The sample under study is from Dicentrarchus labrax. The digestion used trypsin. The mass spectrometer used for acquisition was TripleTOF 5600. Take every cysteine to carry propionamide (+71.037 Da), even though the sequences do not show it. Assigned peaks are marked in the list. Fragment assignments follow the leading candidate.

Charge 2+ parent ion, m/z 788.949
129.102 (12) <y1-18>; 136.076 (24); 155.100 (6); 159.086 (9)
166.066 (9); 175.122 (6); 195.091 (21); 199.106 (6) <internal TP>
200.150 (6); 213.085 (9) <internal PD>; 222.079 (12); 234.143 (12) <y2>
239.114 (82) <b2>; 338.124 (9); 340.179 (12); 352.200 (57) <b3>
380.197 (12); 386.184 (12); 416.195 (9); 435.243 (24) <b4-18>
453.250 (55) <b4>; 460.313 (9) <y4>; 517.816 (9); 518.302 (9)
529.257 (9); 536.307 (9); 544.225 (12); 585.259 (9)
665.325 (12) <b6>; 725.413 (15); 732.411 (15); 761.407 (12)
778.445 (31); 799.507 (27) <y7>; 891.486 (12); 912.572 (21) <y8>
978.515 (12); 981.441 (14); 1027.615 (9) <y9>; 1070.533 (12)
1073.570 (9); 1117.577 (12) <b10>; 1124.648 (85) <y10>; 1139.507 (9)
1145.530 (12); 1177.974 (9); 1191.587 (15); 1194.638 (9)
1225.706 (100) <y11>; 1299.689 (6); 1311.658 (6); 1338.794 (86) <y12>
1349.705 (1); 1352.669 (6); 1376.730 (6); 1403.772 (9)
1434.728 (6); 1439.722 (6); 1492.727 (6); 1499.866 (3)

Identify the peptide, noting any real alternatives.
THITPDLPELLLSK 0.99

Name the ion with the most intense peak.
m/z 1225.706: y11, the last 11 residues (TPDLPELLLSK), charge 1+.

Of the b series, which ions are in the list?
b2, b3, b4, b6 and b10.